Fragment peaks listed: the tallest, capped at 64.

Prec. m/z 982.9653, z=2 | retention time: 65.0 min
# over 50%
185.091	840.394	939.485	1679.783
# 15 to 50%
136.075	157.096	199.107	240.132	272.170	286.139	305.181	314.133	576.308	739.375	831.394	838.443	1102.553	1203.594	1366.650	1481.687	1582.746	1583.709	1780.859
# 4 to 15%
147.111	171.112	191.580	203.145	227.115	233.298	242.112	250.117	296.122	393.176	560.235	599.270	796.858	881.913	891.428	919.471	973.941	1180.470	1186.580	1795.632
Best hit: SPTPTDYTYTVYRDGTK, probability 99%
Modifications: none
Formula: C87H129N21O31
Monoisotopic mass: 1963.9163 Da
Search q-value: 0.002
Termini: one end was not made by the enzyme
Order not shown by the fragments: S1-P2, R13-D14, G15-T16
Assignments: 136.075: Imm-Y; 147.111: y1; 157.096: a2; 171.112: internal PT-CO; 185.091: b2; 199.107: internal PT; 286.139: b3; 296.122: internal PTD-H2O; 305.181: y3; 314.133: internal PTD; 576.308: y5; 599.270: b6; 739.375: y6; 831.394: y14-H2O(2+); 838.443: y7; 840.394: y14(2+); 881.913: y15-H2O(2+); 939.485: y8; 1102.553: y9; 1186.580: y10-NH3; 1203.594: y10; 1366.650: y11; 1481.687: y12; 1582.746: y13; 1679.783: y14

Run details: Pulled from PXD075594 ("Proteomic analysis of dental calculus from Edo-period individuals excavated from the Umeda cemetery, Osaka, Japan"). Sample details: organism: Homo sapiens; material: dental calculus (archaeological). Proteins were cut into peptides with trypsin. MS2 spectra: HCD, acquired on Q Exactive Plus.